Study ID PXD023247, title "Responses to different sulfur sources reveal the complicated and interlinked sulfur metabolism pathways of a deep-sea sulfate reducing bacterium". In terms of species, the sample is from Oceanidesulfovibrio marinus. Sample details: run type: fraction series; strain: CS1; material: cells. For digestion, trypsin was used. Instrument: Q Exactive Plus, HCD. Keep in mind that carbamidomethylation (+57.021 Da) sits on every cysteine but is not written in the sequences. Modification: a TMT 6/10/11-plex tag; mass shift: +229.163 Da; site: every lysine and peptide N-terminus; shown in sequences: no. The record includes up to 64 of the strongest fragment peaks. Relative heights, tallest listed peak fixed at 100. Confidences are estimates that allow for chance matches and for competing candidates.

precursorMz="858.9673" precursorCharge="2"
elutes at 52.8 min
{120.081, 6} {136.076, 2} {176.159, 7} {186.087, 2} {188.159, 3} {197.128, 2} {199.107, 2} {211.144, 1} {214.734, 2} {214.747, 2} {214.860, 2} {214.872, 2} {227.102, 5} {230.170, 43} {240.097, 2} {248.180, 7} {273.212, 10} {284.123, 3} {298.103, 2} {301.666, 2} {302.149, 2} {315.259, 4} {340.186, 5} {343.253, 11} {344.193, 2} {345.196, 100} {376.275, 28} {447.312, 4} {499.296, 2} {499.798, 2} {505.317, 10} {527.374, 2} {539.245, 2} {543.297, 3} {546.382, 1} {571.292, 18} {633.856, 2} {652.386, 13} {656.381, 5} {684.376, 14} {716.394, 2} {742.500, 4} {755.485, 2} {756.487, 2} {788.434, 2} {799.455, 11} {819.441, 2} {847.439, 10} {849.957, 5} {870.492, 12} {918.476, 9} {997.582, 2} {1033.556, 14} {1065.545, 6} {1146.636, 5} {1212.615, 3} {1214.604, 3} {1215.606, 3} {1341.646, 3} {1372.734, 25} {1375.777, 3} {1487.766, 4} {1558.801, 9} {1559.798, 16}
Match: DPEIYAFFEK (high, 99%)
Modifications: only the fixed ones; Formula: C77[13C]8H123N13[15N]2O22; Calculated mass: 1715.9176 Da; Mass error: +1.4 ppm; Intensity explained: 73%; Backbone bonds with an ion: 8 of 9; Precursor neutral mass: 1715.920 Da
Matched peaks: {"120.081": "imm. F", "136.076": "imm. Y", "199.107": "int. PE-CO", "227.102": "int. PE", "230.170": "tag ion", "340.186": "int. PEI", "345.196": "b1", "376.275": "y1", "505.317": "y2", "543.297": "a3", "571.292": "b3", "652.386": "y3", "656.381": "a4", "684.376": "b4", "799.455": "y4", "819.441": "a5", "847.439": "b5", "849.957": "prec-H2O²⁺", "870.492": "y5", "918.476": "b6", "1033.556": "y6", "1065.545": "b7", "1146.636": "y7", "1212.615": "b8", "1341.646": "b9", "1372.734": "y9"}